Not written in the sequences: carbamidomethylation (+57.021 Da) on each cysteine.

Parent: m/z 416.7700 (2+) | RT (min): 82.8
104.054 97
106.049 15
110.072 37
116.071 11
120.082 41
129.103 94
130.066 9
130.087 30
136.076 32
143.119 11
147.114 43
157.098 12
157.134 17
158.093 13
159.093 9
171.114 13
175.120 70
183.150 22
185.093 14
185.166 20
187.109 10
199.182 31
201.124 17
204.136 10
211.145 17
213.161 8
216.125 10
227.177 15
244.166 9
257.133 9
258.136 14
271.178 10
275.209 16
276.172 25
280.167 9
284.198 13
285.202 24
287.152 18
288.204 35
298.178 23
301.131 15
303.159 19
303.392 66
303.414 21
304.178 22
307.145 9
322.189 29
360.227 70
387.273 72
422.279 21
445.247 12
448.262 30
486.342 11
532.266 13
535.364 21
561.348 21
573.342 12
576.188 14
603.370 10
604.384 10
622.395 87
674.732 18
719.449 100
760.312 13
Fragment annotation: 147.114 -> y1, 275.209 -> y2, 422.279 -> y3, 535.364 -> y4, 622.395 -> y5, 719.449 -> y6, 360.227 -> y6++, 211.145 -> b2, 298.178 -> b3, 129.103 -> y1-H2O, 130.087 -> y1-NH3, 604.384 -> y5-H2O, 280.167 -> b3-H2O, 183.150 -> a2, 445.247 -> int(PSLF), 573.342 -> int(PSLFK), 120.082 -> immonium F
Candidate: LPSLFKK
Match confidence: 99%
Modified residues: none; Molecular formula: C41H69N9O9; Calculated monoisotopic mass: 831.5218 Da; Precursor error: +4.3 ppm; Matched intensity: 38%; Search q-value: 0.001; Protein match: HL08109p (Acaa, Q9VL70); Residues: 237-243; Organism: Drosophila melanogaster; Neutral mass: 831.525 Da; Residues whose order the peaks leave open: none

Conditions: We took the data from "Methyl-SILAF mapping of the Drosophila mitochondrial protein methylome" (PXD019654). Organism: Drosophila melanogaster. Larvae grown on holidic food with light or isotope-labelled serine; total larval proteins reduced, alkylated, trypsin-digested, desalted on C18; LC-MS/MS on Q Exactive HF. The digesting enzyme was trypsin. Fragmentation type: HCD.